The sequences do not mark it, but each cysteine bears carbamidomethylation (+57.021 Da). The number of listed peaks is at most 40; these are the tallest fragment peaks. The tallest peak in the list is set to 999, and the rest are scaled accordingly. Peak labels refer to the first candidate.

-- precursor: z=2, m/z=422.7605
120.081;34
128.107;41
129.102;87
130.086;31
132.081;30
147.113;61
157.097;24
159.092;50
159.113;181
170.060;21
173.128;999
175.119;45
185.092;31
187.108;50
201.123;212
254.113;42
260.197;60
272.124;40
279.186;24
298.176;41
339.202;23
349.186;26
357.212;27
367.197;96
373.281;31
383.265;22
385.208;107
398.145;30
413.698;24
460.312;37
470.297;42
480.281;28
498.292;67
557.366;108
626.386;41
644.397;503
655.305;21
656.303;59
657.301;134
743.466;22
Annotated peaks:
y1-H2O: 129.102
y1-NH3: 130.086
y1: 147.113
internal SP-CO: 157.097
internal VS-CO: 159.113
a2: 173.128
internal SP: 185.092
internal VS: 187.108
b2: 201.123
internal SPS-H2O: 254.113
y2: 260.197
internal SPS: 272.124
y5++: 279.186
internal PSL: 298.176
a4: 357.212
b4-H2O: 367.197
y3: 373.281
b4: 385.208
y4: 460.312
y5: 557.366
y6-H2O: 626.386
y6: 644.397
y7: 743.466
First choice: TVSPSLIK
Assignment confidence: 0.99
Modified residues: none
Intensity explained: 80%
Bond coverage: 7 of 7
Source protein: Puf family RNA-binding protein (A0A0F7SER2)
Position in protein: 499-506
Species: Phaffia rhodozyma

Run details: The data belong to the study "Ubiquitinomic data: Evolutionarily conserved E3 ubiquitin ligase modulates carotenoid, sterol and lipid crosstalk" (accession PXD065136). Sample origin: Phaffia rhodozyma. Sample details: strain: CBS 6938; genotype: wild type; material: cells; time: 12 h culture; extract: K-ε-GG ubiquitin remnant peptide enrichment. Digestion: trypsin. The spectra come from Q Exactive HF-X, and fragmentation was by HCD.